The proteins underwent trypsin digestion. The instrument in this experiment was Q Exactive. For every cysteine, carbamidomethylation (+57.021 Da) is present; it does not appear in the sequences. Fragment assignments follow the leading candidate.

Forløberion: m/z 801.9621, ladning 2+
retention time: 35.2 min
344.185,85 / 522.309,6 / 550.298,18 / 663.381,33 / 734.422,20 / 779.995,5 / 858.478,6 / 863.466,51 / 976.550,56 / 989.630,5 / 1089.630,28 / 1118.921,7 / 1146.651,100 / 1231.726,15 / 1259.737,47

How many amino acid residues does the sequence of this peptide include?
It contains 15 residues.

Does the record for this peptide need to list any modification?
No.

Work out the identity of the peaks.
344.185 y3, 550.298 b5, 663.381 b6, 734.422 b7, 863.466 b8, 976.550 b9, 1089.630 b10, 1146.651 b11, 1259.737 b12

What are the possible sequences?
1. VEIAHIAELIGLPLD (0.99)

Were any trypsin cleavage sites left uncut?
No missed cleavages.